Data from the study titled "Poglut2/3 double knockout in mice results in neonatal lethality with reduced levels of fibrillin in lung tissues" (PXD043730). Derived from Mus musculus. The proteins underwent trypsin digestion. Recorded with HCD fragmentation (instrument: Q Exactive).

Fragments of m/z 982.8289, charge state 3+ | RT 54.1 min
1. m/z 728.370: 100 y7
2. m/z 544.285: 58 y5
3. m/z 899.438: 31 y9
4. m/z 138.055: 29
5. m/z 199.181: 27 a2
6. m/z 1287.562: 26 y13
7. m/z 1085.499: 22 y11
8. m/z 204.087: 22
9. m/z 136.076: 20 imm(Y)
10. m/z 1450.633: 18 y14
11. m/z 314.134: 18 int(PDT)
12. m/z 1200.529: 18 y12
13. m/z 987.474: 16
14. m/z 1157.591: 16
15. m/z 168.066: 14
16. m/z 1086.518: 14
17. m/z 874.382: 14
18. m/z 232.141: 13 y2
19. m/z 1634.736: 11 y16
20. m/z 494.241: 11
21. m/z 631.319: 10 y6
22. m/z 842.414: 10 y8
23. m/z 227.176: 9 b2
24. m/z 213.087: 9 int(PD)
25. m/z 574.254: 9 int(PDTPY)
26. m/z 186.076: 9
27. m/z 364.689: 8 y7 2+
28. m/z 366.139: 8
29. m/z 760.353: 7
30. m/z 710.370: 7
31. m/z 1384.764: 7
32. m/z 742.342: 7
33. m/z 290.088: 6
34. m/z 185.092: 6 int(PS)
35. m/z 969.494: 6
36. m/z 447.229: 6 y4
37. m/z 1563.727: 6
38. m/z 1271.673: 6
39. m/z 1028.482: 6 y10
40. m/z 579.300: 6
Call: LIPDTPYSVNIVALYSDGEGNPSPSQGR
Chance of being right: 99%
Also possible: -
Modifications: none
Chemical formula: C129H200N34O45
Calculated monoisotopic mass: 2945.4407 Da
Error: +8.2 ppm
Matched intensity: 68%
Cleavages seen: 14 of 27
Protein: Collagen alpha-1(XII) chain (Col12a1, Q60847)
Position in protein: 1996-2023
Protein's organism: Mus musculus
Measured neutral mass: 2945.465 Da
Order not fixed by the main ion series: P3-V12, A13-L14, S25-Q26, G27-R28